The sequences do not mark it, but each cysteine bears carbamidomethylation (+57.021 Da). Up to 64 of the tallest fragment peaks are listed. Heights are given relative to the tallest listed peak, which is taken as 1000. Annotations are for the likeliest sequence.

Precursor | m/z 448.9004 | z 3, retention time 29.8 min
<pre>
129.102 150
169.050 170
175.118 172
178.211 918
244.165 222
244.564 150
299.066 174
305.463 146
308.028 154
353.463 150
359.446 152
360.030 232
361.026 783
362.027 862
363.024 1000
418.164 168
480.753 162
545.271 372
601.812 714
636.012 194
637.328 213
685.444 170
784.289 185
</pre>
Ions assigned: 175.118 is y1 | 480.753 is y6²⁺ | 545.271 is y7²⁺ | 601.812 is y8²⁺ | 637.328 is y9²⁺
Suggested sequence: AALEK[GG]EREER
Certainty: firm
PTMs: a diglycine remnant of ubiquitin on K5
Molecular formula: C54H93N19O21
Theoretical neutral mass: 1343.6793 Da
Mass error: +0.0 ppm
Intensity explained: 21%
Protein's organism: Homo sapiens
Neutral mass: 1343.679 Da
Order not shown by the fragments: K5-E9

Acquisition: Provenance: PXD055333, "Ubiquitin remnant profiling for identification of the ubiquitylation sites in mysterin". Sample source (organism): Homo sapiens. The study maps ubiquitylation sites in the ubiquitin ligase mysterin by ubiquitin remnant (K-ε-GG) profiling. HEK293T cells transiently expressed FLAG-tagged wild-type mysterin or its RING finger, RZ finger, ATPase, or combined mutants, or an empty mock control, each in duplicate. The sample: strain: HEK293T; material: cells; genotype: mysterin RING finger mutant (H4014N) overexpression; extract: K-ε-GG ubiquitin remnant peptide enrichment. The proteins were cleaved with trypsin. The instrument was Orbitrap Fusion Lumos, and the fragmentation method was HCD.